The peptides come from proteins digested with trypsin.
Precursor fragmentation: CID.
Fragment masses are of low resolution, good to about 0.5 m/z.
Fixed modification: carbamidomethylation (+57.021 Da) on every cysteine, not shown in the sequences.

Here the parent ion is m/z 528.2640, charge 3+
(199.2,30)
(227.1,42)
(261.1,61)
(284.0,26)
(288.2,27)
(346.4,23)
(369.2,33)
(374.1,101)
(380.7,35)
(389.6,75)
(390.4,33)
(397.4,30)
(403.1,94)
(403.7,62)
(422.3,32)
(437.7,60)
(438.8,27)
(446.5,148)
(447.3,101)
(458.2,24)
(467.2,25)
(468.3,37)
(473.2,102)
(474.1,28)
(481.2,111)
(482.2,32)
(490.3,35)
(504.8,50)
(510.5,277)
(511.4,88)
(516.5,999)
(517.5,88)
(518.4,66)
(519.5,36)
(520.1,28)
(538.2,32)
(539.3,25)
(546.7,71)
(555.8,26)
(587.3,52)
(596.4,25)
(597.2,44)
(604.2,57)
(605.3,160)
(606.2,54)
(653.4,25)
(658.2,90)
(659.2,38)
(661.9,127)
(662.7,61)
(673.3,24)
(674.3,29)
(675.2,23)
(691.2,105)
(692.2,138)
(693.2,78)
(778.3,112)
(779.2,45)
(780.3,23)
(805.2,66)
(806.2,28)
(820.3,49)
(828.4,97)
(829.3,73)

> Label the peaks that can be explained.
261.1 → y2
374.1 → y3
389.6 → y7^2+
403.1 → b7^2+
446.5 → b8^2+ or y8^2+
473.2 → y4
474.1 → y4 isotope
481.2 → b9-H2O^2+
510.5 → y9^2+
604.2 → y5
605.3 → b11^2+
661.9 → b12^2+
691.2 → y6
692.2 → b6
693.2 → b6 isotope
778.3 → y7
779.2 → y7 isotope
805.2 → b7
806.2 → b7 isotope

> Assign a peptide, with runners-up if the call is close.
#1 QFSAEEISSMVLNK	very high, 99%

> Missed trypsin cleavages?
Zero missed sites.

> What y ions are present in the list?
y2, y3, y4, y5, y6, y7 and y9.

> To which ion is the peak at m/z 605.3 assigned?
Assignment for m/z 605.3: b11^2+, i.e. the first 11 residues (QFSAEEISSMV), charge 2+.

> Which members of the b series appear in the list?
b6, b7, b11 and b12.